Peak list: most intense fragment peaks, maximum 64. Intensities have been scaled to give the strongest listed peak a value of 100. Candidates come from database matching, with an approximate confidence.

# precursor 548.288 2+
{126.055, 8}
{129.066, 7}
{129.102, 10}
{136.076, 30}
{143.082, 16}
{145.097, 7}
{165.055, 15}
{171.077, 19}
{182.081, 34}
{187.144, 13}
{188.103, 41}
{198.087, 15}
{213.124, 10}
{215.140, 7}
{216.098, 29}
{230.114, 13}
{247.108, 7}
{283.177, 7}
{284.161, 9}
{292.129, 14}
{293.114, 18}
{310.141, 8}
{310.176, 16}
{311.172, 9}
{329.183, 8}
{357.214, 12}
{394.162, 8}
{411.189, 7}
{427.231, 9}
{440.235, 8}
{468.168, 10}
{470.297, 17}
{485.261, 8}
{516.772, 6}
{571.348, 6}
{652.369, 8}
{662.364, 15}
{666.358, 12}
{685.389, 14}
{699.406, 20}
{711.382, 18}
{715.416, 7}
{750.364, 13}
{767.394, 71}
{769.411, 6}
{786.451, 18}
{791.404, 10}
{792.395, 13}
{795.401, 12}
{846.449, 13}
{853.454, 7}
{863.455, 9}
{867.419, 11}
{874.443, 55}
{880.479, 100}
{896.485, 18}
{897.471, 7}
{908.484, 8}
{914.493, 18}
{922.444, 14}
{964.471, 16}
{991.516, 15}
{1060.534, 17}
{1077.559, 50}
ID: NTLDDKKVY - 98%
Modified residues: none; Elemental formula: C48H78N12O17; Intensity explained: 39%; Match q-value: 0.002; From protein: Coiled-coil domain-containing protein 93 (CCDC93, Q567U6); Position in protein: 523-531; Neutral mass: 1094.561 Da; Stretches of unproven order: N1-T2, D5-V8
Matched peaks:
m/z 880.479: y7
m/z 767.394: y6
m/z 188.103: a2
m/z 182.081: y1
m/z 136.076: immonium Y
m/z 216.098: b2
m/z 914.493: b8
m/z 896.485: b8-H2O
m/z 198.087: b2-H2O
m/z 750.364: y6-NH3
m/z 863.455: y7-NH3
m/z 311.172: b3-H2O
m/z 652.369: y5
m/z 329.183: b3
m/z 897.471: b8-NH3

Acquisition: The sample under study is from Homo sapiens. Frozen tumour tissue was homogenised and lysed in CHAPS. MHC I complexes were immunoprecipitated with W6/32, eluted with acid and peptides desalted on C18 stage tips. Runs used a nanoLC Aurora 25 cm C18 column with a 106 min gradient on an Orbitrap Ascend in DDA mode. Experimental condition: material: primary tumor tissue (colon); clinical group: colorectal adenocarcinoma; extract: HLA class I peptides (W6/32 immunoprecipitation). The samples were not digested with a protease. The peptides were measured on Orbitrap Ascend.